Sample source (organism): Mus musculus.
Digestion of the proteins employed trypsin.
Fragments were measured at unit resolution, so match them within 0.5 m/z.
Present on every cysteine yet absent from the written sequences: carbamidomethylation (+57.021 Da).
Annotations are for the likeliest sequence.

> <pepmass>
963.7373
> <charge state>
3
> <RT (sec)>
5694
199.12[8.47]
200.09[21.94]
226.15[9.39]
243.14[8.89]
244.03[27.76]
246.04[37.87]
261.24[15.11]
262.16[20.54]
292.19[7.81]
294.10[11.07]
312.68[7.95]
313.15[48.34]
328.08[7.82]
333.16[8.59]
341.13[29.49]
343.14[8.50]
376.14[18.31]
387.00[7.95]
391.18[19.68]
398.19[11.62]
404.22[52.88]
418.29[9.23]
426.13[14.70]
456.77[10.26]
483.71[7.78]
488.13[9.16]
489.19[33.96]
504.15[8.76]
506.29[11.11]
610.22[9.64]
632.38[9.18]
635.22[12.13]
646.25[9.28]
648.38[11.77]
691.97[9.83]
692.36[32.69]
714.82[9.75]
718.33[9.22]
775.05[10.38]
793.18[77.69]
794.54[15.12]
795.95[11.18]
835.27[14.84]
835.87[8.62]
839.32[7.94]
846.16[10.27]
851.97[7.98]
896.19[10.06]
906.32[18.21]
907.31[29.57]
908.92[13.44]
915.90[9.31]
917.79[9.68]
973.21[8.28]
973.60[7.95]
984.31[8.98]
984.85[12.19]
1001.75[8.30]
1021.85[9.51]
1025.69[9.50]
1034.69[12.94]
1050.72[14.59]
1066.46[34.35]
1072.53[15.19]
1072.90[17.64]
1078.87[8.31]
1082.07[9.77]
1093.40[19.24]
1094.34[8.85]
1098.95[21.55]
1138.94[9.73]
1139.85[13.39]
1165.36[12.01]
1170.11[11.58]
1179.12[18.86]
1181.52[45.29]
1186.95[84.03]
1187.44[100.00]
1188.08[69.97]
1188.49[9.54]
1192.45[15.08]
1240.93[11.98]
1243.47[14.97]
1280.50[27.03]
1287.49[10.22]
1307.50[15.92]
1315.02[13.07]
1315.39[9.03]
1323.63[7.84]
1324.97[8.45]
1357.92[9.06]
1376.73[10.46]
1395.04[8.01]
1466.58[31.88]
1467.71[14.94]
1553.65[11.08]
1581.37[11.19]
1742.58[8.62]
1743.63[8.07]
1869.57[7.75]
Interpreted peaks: y2 +SR at 262.16 | y3 +E at 391.18 | y4 +D at 506.29 | y5 +E at 635.22 | y6 +G at 692.36 | y7 +T at 793.18 | y8 +I at 906.32 | y9 +C at 1066.46 | y10 +D at 1181.52 | y11 +V at 1280.50 | y13 +GE at 1466.58 | y16 +KCN(deam) at 1869.57 | y19++ +DQY at 1138.94 | y20++ +P at 1187.44 | y21++ +I at 1243.47 | y22++ +C at 1323.63 | y23+++ +V at 915.90 | b3 +SGV at 244.03 | b4 +C at 404.22 | b21++ at 1192.45 | b24++ +DES at 1357.92 | y4-H2O at 488.13 | b3-H2O at 226.15 | b8-H2O at 839.32 | a4 at 376.14 | y4-NH3 or a5 at 489.19 | y13 iso1 at 1467.71
Best hit: SGVCIPDQYKCN(deam)GEVDCITGEDESR (0.95)
Mods: deamidation on N12
Chemical formula: C115H181N33O48S3
Calculated mass: 2888.1899 Da
Precursor error: +0.1 ppm
Share of listed intensity explained: 39%
Backbone bonds with an ion: 18 of 24
Protein match: Complement factor I (Cfi, Q61129)
Location: 273-297
Taxon: Mus musculus
Precursor neutral mass: 2888.190 Da